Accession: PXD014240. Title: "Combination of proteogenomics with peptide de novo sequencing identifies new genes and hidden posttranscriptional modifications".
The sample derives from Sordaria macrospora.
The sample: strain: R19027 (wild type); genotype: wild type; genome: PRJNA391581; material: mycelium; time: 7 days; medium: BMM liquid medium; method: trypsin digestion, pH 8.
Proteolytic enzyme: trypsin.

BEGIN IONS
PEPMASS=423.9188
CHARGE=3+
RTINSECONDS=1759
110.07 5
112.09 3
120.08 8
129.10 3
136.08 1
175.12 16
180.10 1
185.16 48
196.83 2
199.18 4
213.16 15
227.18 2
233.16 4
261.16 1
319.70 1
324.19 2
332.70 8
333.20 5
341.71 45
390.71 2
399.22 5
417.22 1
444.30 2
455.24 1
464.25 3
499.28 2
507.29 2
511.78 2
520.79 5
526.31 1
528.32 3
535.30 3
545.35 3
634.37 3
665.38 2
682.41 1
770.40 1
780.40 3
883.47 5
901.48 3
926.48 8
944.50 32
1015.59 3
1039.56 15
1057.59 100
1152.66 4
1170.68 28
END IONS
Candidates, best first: {"VIIFDHTIRR": "99%"}
PTMs: none | Calculated monoisotopic mass: 1268.7353 Da | Precursor mass error: -0.6 ppm | Share of listed intensity explained: 83% | Cleavages seen: 8 of 9 | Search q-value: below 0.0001 | Protein's organism: Sordaria macrospora | Neutral mass: 1268.735 Da | Order not shown by the fragments: I8-R9
Interpreted peaks: 112.09 is immonium R-NH3; 120.08 is immonium F; 175.12 is y1; 185.16 is a2; 199.18 is internal-II-CO; 213.16 is b2; 227.18 is internal-II; 233.16 is internal-IF-CO; 261.16 is internal-IF; 332.70 is y5-H2O^2; 333.20 is y5-NH3^2; 341.71 is y5^2; 390.71 is y6-NH3^2; 399.22 is y6^2; 444.30 is y3; 464.25 is y7-NH3^2; 520.79 is y8-NH3^2; 528.32 is y4-NH3; 545.35 is y4; 665.38 is y5-NH3; 682.41 is y5; 944.50 is y7; 1057.59 is y8; 1152.66 is y9-H2O; 1170.68 is y9